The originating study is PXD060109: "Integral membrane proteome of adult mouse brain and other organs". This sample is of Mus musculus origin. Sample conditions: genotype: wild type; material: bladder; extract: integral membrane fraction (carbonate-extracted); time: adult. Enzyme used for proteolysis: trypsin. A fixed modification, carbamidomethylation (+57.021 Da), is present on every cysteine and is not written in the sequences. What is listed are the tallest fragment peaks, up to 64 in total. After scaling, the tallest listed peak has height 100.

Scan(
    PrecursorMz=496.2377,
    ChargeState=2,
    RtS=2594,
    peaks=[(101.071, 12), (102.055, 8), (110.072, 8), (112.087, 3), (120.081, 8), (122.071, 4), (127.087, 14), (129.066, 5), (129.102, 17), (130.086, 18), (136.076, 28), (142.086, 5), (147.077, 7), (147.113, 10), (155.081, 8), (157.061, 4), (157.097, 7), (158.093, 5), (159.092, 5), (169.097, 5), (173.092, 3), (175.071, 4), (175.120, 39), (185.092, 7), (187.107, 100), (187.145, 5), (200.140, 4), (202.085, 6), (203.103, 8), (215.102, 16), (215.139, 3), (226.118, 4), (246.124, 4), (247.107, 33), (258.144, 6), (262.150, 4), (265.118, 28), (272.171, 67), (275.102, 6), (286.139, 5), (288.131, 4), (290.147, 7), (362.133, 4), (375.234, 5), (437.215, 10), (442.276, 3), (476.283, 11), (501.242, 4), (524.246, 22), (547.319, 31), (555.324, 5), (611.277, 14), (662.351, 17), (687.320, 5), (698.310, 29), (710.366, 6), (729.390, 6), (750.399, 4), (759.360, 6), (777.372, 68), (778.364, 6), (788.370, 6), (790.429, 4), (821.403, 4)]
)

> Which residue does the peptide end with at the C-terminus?
Arginine, symbol R.

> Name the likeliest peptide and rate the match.
DVDDATLSR - 0.99

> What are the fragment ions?
y1 (175.120); y2 (262.150); y3 (375.234); y4 (476.283); y5 (547.319); y6 (662.351); y7 (777.372); b2 (215.102); y1-NH3 (158.093); y7-H2O (759.360); a2 (187.107); R-NH3 immonium (112.087)
Probable second peptide in the scan: EYSSSFDR [z=2] - y2 (290.147); y3 (437.215); y4 (524.246); y5 (611.277); y6 (698.310)